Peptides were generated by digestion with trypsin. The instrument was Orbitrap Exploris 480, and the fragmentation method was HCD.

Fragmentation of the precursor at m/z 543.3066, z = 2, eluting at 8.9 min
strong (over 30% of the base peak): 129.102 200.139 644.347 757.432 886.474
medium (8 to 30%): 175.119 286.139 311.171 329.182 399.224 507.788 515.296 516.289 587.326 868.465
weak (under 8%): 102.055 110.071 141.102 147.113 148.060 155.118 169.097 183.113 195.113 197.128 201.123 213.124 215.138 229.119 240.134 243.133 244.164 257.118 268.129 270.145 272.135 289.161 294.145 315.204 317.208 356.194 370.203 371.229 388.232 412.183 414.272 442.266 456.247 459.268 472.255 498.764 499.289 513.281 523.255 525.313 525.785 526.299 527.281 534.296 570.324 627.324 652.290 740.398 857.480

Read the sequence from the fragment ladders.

The precursor is at m/z 543.3066, its charge is 2+, and its neutral mass is 1084.599 Da.

Take water plus a proton (19.018) as the start and read the y series from the C-terminus:
y1 175.119: +156.101 = R
y2 289.161: +114.042 = N
y3 388.232: +99.071 = V
y4 459.268: +71.036 = A
y5 516.289: +57.021 = G
y6 587.326: +71.037 = A
y7 644.347: +57.021 = G
y8 757.432: +113.085 = L/I
y9 886.474: +129.042 = E
Difference between MH+ and the last y ion: 199.13 = a gap, perhaps A + K

b ladder as read from the N-terminus, with a proton (1.007) as the base:
b2 200.139: +199.132 = a gap, perhaps A + K
b3 329.182: +129.043 = E
b4 442.266: +113.084 = L/I
b5 499.289: +57.023 = G
b6 570.324: +71.035 = A

So far the sequence reads [gap 199.132]ELGAGAVNR, with masses in place of the unread parts. L = Leu or Ile.

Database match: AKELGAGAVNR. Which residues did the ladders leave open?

AK accounts for the 199.132 gap (calc. 199.132).
Its calculated mass is 1084.599 Da, and the precursor gives 1084.599.

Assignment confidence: almost certain
Annotated peaks: 175.119: y1; 289.161: y2; 388.232: y3; 459.268: y4; 516.289: y5; 587.326: y6; 644.347: y7; 757.432: y8; 886.474: y9; 507.788: y10^2+; 200.139: b2; 329.182: b3; 442.266: b4; 499.289: b5; 570.324: b6; 456.247: b10^2+; 272.135: y2-17; 627.324: y7-17; 740.398: y8-17; 868.465: y9-18; 183.113: b2-17; 311.171: b3-18; 414.272: a4; 534.296: p-18^2+; 215.138: int EL-28; 243.133: int EL; 371.229: int KEL; 102.055: E immonium